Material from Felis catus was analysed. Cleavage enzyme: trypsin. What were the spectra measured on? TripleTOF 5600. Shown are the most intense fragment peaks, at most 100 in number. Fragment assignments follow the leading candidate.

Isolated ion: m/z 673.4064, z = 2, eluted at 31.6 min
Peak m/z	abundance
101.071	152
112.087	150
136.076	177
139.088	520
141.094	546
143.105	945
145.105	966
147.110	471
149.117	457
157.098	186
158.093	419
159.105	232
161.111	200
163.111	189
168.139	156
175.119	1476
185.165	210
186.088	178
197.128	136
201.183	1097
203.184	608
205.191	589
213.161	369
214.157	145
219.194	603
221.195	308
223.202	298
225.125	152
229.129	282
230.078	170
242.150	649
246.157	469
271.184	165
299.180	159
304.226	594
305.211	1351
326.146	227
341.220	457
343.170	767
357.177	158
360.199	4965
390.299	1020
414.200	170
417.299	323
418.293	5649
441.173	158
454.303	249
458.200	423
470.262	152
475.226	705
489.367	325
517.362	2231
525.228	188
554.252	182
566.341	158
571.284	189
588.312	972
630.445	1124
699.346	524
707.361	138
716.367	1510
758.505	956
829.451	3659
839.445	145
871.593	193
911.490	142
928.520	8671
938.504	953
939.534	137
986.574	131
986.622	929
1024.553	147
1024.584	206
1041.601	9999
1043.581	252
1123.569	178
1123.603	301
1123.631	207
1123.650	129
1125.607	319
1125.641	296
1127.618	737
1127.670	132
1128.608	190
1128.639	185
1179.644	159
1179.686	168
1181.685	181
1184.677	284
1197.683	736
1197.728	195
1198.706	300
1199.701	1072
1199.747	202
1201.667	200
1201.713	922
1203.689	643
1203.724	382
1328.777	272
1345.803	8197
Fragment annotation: 928.520 = y8 | 1345.803 = parent | 418.293 = b1 | 360.199 = y3 | 829.451 = y7 | 517.362 = b2 | 716.367 = y6 | 175.119 = y1 | 305.211 = intact tag | 630.445 = b3 | 390.299 = a1 | 588.312 = y5 | 758.505 = b4 | 986.622 = b6 | 343.170 = y3-NH3 | 475.226 = y4 | 242.150 = internal LQ | 699.346 = y6-NH3 | 246.157 = y2 | 341.220 = internal VLQ | 458.200 = y4-NH3 | 158.093 = y1-NH3 | 213.161 = internal VL | 489.367 = a2 | 229.129 = y2-NH3 | 454.303 = internal VLQI | 185.165 = internal VL-CO | 871.593 = b5 | 571.284 = y5-NH3 | 186.088 = internal NA | 414.200 = internal IDNA | 230.078 = internal DN | 357.177 = internal QID | 101.071 = immonium Q | 470.262 = internal LQID | 112.087 = immonium R-NH3 | 911.490 = y8-NH3
Interpretation: [iTRAQ8plex]-IVLQIDNAR - confident, 99%
Monoisotopic mass: 1344.8032 Da | Share of listed intensity explained: 61% | Cleavages seen: 8 of 8 | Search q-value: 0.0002